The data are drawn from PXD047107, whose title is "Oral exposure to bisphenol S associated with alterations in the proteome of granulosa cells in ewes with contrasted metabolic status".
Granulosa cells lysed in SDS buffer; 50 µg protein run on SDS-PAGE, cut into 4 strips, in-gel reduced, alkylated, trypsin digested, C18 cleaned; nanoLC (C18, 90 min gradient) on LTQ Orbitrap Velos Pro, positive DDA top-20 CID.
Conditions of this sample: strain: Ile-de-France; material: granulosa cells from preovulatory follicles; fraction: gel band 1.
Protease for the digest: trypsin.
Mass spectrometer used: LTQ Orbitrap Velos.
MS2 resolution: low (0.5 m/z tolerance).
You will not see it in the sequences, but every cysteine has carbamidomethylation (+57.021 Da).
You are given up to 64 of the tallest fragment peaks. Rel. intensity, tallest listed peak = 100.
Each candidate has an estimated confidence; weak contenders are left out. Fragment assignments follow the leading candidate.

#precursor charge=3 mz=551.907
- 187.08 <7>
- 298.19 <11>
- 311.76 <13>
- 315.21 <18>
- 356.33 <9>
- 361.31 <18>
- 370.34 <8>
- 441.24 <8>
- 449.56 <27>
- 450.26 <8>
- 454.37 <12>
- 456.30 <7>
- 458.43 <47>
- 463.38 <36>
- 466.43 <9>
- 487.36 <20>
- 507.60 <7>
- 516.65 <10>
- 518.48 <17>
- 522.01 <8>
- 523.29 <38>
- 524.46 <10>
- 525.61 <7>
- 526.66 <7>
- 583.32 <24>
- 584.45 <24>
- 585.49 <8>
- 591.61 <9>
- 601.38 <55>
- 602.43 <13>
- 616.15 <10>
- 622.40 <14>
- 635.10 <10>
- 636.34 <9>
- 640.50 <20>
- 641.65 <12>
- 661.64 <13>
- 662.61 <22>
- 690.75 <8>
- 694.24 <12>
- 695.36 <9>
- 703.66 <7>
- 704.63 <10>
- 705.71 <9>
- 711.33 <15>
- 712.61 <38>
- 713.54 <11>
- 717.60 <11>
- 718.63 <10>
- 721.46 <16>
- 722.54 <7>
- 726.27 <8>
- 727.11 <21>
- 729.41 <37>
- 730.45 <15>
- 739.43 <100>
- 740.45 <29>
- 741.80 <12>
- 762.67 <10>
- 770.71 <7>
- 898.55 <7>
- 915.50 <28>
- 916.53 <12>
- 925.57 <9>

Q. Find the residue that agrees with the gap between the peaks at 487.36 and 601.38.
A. Here the gap is 114.02, a match for asparagine (N) with its residue mass of 114.04.

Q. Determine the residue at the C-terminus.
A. T, threonine.

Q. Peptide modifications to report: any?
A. None to report.

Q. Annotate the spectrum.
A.
- 487.36: y4
- 601.38: y5 +N
- 729.41: y6 +Q
- 915.50: y7 +W
- 458.43: y7²⁺
- 456.30: b4
- 640.50: b6 +PS
- 739.43: b7 +V
- 370.34: b7²⁺
- 925.57: b8 +W
- 463.38: b8²⁺
- 635.10: b11²⁺ +QNT
- 583.32: y5-H2O
- 898.55: y7-NH3
- 721.46: b7-H2O
- 361.31: b7-H2O²⁺
- 454.37: b8-H2O²⁺
- 518.48: b9-H2O²⁺
- 602.43: y5+i
- 722.54: b7-H2O+i
- 730.45: y6+i
- 740.45: b7+i
- 916.53: y7+i

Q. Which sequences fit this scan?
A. AHSCPSVWQNTEHT 0.99

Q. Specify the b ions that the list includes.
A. b4, b6, b7, b8 and b11.

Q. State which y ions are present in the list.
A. y4, y5, y6 and y7.

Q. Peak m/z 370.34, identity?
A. That peak, m/z 370.34, is b7²⁺: the first 7 residues (AHSCPSV), charge 2+.

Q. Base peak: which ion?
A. The m/z 739.43 peak is b7, meaning the first 7 residues (AHSCPSV), charge 1+.